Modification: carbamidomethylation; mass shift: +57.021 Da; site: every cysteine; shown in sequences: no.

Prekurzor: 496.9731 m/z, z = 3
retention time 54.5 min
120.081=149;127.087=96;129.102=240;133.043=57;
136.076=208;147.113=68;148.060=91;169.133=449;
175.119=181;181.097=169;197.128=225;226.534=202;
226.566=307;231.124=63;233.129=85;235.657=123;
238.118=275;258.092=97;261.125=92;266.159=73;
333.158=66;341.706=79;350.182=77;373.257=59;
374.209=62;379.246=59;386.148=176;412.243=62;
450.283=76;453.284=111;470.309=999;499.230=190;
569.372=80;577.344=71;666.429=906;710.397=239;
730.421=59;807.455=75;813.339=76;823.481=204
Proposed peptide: KHLAPYLPVPVVR
P(correct): 99%
Competing matches: none
Mods: none
Chemical formula: C72H117N19O15
Calculated mass: 1487.8977 Da
Precursor error: -0.1 ppm
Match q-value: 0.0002
Observed mass: 1487.897 Da
Residues the ladder does not order: K1-H2, P5-Y6
Fragment matches:
120.081=149 "n/a";127.087=96 "n/a";129.102=240 "n/a";133.043=57 "n/a";
136.076=208 "immonium Y";147.113=68 "n/a";148.060=91 "n/a";169.133=449 "int. PV-CO";
175.119=181 "y1";181.097=169 "n/a";197.128=225 "int. PV";226.534=202 "n/a";
226.566=307 "n/a";231.124=63 "n/a";233.129=85 "int. PY-CO";235.657=123 "y4^2";
238.118=275 "n/a";258.092=97 "n/a";261.125=92 "int. PY";266.159=73 "b2";
333.158=66 "n/a";341.706=79 "n/a";350.182=77 "n/a";373.257=59 "y3";
374.209=62 "int. PYL";379.246=59 "b3";386.148=176 "n/a";412.243=62 "b7^2";
450.283=76 "b4";453.284=111 "y4-NH3";470.309=999 "y4";499.230=190 "n/a";
569.372=80 "y5";577.344=71 "n/a";666.429=906 "y6";710.397=239 "b6";
730.421=59 "n/a";807.455=75 "n/a";813.339=76 "n/a";823.481=204 "b7"

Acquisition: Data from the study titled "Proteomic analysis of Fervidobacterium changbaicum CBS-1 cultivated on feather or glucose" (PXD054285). In terms of species, the sample is from Fervidobacterium changbaicum. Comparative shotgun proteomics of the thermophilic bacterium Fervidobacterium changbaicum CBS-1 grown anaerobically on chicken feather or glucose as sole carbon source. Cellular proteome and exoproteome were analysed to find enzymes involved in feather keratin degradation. Experimental condition: strain: CBS-1; genome: CP026721. enzyme=trypsin. These spectra were measured on Orbitrap Exploris 480.